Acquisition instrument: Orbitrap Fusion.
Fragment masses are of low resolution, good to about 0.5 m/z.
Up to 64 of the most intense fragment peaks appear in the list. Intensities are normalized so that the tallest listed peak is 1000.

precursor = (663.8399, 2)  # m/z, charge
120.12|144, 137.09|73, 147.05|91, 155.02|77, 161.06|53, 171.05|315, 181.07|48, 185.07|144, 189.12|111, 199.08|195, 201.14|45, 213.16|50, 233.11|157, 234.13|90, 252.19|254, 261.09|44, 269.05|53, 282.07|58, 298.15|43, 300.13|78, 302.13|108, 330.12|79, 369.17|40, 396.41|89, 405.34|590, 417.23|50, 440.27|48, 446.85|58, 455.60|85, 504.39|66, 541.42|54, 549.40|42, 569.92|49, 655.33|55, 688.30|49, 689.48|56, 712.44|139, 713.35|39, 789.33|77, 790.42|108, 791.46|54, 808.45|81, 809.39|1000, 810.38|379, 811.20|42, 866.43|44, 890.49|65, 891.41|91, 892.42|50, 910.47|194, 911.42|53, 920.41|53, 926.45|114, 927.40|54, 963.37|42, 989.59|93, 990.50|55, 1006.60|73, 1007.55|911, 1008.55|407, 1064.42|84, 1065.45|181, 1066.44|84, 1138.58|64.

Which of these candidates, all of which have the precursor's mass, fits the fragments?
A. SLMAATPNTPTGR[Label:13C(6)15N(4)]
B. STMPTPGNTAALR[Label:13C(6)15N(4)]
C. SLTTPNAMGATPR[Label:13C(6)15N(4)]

B, that is, STMPTPGNTAALR[Label:13C(6)15N(4)]. Tally of matched b and y ions: 5 for A, 17 for B and 5 for C.

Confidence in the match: almost certain, 99%
Fragment matches:
* 161.06 = a2
* 171.05 = b2-H2O
* 185.07 = y1
* 189.12 = b2
* 298.15 = y2
* 302.13 = b3-H2O
* 369.17 = y3
* 396.41 = y8-H2O(2+)
* 405.34 = y8(2+)
* 417.23 = b4
* 440.27 = y4
* 455.60 = y9(2+)
* 504.39 = y10(2+)
* 541.42 = y5
* 569.92 = y11(2+)
* 712.44 = y7
* 713.35 = y7+i
* 809.39 = y8
* 810.38 = y8+i
* 910.47 = y9
* 911.42 = y9+i
* 989.59 = y10-H2O
* 1007.55 = y10
* 1008.55 = y10+i
* 1138.58 = y11